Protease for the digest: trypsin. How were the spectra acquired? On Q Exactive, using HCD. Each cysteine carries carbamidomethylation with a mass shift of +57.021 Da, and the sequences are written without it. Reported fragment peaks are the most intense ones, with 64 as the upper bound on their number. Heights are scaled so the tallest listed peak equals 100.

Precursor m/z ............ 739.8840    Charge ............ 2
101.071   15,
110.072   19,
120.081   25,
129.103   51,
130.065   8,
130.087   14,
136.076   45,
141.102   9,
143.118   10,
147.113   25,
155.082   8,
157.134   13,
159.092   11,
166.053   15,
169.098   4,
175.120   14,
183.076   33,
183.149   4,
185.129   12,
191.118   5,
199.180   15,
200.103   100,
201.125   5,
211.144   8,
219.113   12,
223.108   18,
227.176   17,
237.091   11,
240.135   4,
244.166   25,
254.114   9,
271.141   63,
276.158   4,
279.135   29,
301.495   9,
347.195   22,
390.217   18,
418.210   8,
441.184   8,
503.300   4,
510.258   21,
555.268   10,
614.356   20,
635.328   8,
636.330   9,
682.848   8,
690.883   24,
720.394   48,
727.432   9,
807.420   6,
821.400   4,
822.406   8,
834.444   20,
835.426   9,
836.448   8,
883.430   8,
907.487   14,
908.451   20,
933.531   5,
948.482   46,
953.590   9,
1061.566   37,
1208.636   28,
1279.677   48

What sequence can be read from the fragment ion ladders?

The precursor is at m/z 739.8840, its charge is 2+, and its neutral mass is 1477.753 Da.

Starting from water plus a proton (19.018), the y series reads from the C-terminus:
y1 147.113: +128.095 = K
y2 276.158: +129.045 = E
y3 347.195: +71.037 = A
y4 510.258: +163.063 = Y
y6 720.394: +210.136 = tentatively L/I + P, order unknown
y7 834.444: +114.050 = N
y8 948.482: +114.038 = N
y9 1061.566: +113.084 = L/I
y10 1208.636: +147.070 = F
y11 1279.677: +71.041 = A
Final y -> MH+: 199.08 = tentatively A + Q, order unknown

b series, N-terminal residue first, counted from a proton (1.007):
b2 200.103: +199.096 = tentatively A + Q, order unknown
b3 271.141: +71.038 = A
b4 418.210: +147.069 = F

Result: (199.096 Da)AFLNN(210.136 Da)YAEK, incomplete where a mass is shown. Each L may be isoleucine.

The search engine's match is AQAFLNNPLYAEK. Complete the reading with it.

199.096 = AQ (calculated 199.096)
210.136 = PL (calculated 210.137)
Total: 1477.757 Da calculated, 1477.753 Da from the precursor.

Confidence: very strong
Fragment ions: 101.071 = imm(Q) | 120.081 = imm(F) | 129.103 = y1-H2O | 130.087 = y1-NH3 | 136.076 = imm(Y) | 147.113 = y1 | 183.076 = b2-NH3 | 183.149 = int(PL-CO) | 191.118 = int(AF-CO) | 200.103 = b2 | 211.144 = int(PL) | 219.113 = int(AF) | 254.114 = b3-NH3 | 271.141 = b3 | 276.158 = y2 | 347.195 = y3 | 390.217 = a4 | 418.210 = b4 | 510.258 = y4 | 720.394 = y6 | 834.444 = y7 | 948.482 = y8 | 1061.566 = y9 | 1208.636 = y10 | 1279.677 = y11